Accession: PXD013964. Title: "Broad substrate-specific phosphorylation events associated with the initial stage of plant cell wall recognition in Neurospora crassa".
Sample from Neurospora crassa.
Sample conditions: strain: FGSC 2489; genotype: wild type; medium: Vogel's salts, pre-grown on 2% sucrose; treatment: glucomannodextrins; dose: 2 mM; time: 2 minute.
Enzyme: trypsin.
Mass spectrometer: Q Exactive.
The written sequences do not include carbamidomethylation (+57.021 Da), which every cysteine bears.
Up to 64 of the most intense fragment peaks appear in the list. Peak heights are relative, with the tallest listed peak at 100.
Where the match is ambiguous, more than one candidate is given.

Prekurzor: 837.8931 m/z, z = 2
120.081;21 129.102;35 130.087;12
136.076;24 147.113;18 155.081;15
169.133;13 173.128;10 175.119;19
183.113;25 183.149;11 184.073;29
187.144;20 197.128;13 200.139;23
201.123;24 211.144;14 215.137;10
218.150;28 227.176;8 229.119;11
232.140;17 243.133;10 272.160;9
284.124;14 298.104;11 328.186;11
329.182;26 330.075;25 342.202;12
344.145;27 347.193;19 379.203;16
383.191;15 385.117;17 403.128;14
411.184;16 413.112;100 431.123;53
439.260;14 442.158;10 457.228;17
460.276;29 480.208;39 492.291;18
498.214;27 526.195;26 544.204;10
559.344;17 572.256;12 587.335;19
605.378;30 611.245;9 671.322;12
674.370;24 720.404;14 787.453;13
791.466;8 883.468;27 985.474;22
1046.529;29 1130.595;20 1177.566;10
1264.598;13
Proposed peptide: [-17.0265]-QDALSMYYDIIFGR 99%
Calculated mass: 1673.7759 Da | Error: -2.6 ppm | Explained intensity: 30% | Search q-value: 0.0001 | Protein match: Fatty acid synthase subunit alpha (cel-1, V5IMT9) | Location: 405-418 | Taxon: Neurospora crassa | Measured neutral mass: 1673.772 Da
Explained peaks: Imm-F 120.08; Imm-Y 136.08; y1 175.12; y2 232.14; int. ALS 272.16; b3 298.10; int. DII 342.20; y3 379.20; a4 383.19; b4 411.18; int. YYD 442.16; b5-H2O 480.21; y4 492.29; b5 498.21; y5 605.38; b6-H2O 611.25; y6 720.40; y7 883.47; y8 1046.53; y9 1177.57; y10 1264.60